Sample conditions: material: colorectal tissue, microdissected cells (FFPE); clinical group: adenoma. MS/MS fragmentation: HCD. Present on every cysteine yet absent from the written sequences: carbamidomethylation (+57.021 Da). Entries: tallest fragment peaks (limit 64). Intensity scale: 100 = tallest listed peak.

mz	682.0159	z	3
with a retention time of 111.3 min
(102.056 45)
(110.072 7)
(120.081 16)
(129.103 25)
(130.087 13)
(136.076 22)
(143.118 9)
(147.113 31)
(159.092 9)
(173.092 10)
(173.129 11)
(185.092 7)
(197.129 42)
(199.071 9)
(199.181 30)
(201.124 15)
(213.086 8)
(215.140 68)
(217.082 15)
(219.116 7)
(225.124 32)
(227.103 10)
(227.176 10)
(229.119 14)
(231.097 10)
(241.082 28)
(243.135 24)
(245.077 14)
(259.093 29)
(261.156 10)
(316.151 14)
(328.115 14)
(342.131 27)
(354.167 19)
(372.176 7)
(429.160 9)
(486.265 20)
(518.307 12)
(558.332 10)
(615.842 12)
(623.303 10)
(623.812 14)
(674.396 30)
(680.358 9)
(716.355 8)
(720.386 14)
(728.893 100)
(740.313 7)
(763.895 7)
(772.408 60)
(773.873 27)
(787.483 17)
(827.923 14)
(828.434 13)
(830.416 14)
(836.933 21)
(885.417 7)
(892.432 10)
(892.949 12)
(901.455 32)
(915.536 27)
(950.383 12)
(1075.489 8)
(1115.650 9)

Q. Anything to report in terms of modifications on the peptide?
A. No modification to report.

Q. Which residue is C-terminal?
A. Lysine (K)

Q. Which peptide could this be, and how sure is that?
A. ELEESPEDSIQLGVTRNK [99%]

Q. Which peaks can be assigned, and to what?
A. 728.893 = y13++ | 215.140 = a2 | 772.408 = y14++ | 102.056 = a1 | 901.455 = y16++ | 225.124 = b2-H2O | 147.113 = y1 | 674.396 = y6 | 259.093 = int(EE) | 241.082 = int(EE-H2O) | 915.536 = y8 | 342.131 = int(PED) | 129.103 = y1-H2O | 243.135 = b2 | 836.933 = y15++ | 354.167 = b3-H2O | 787.483 = y7 | 217.082 = int(ES) | 201.124 = int(SI) | 720.386 = y13-NH3++ | 316.151 = int(DSI) | 245.077 = int(ED) | 827.923 = y15-H2O++ | 130.087 = y1-NH3 | 892.949 = y16-NH3++ | 518.307 = y4 | 615.842 = y11++ | 173.129 = int(SI-CO) | 892.432 = b16++ | 558.332 = y10++ | 231.097 = int(EE-CO) | 227.103 = int(PE) | 261.156 = y2 | 199.071 = int(ES-H2O) | 1115.650 = y10 | 680.358 = y12++ | 429.160 = int(SPED) | 763.895 = y14-NH3++ | 185.092 = int(SP) | 372.176 = b3

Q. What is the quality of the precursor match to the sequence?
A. The error is +6.8 ppm, given a calculated m/z of 682.0113.

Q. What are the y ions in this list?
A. y1, y2, y4, y6, y7, y8, y10, y11, y12, y13, y14, y15 and y16.

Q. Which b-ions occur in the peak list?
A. b2, b3 and b16.